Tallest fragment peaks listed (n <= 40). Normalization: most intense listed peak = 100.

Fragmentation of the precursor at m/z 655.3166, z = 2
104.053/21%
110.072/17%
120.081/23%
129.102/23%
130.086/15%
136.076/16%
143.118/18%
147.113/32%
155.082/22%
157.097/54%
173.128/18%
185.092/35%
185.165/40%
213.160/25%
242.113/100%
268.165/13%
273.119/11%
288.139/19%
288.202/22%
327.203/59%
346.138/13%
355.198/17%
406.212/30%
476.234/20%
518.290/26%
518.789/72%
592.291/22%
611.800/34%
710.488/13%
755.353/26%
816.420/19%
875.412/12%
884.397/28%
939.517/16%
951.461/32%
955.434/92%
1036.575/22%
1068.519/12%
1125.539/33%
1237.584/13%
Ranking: {"VGMAPNSDMFLK": "90%"}
Modified residues: none | Elemental formula: C57H92N14O17S2 | Calculated mass: 1308.6206 Da | Mass error: -1.5 ppm | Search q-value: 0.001 | Source protein: Importin N-terminal domain-containing protein (PSYICH_LOCUS298, A0A9P0CII1) | Species: Psylliodes chrysocephalus
Peak assignments: 104.05 -> imm(M), 120.08 -> imm(F), 129.10 -> a2, 130.09 -> y1-NH3, 147.11 -> y1, 157.10 -> b2, 288.14 -> b3, 476.23 -> y8^2, 951.46 -> y8

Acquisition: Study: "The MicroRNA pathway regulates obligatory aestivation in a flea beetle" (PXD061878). The sample under study is from Psylliodes chrysocephalus. Digestion protease: trypsin. Fragmentation: HCD; instrument: Q Exactive.